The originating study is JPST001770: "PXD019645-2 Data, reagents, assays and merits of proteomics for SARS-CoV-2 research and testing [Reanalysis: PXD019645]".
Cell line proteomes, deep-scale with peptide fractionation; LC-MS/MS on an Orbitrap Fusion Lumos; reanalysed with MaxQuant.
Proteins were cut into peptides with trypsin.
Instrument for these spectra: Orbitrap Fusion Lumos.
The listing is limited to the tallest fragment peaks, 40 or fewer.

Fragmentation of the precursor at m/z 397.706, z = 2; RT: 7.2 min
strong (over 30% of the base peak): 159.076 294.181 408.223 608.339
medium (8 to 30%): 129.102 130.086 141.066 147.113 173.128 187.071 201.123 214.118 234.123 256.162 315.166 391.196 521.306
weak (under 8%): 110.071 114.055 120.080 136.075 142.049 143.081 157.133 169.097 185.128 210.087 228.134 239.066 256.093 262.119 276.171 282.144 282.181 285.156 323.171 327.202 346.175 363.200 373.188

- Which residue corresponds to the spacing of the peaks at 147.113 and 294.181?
  Taking the difference yields 147.068, in agreement with phenylalanine (F), residue mass 147.068.

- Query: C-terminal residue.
  Lysine (K)

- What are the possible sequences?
  DASINFK (confidence 98%)

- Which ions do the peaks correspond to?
  147.11 (y1); 294.18 (y2); 408.22 (y3); 521.31 (y4); 608.34 (y5); 187.07 (b2); 129.10 (y1-H2O); 130.09 (y1-NH3); 276.17 (y2-H2O); 391.20 (y3-NH3); 256.09 (b3-H2O); 159.08 (a2); 173.13 (internal SI-CO); 201.12 (internal SI); 228.13 (internal IN); 234.12 (internal NF-CO); 262.12 (internal NF); 315.17 (internal SIN); 120.08 (imm F)

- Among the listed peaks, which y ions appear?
  y1, y2, y3, y4 and y5.

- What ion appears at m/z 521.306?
  The ion at m/z 521.306 is y4, corresponding to the last 4 residues (INFK), charge 1+.

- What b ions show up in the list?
  b2.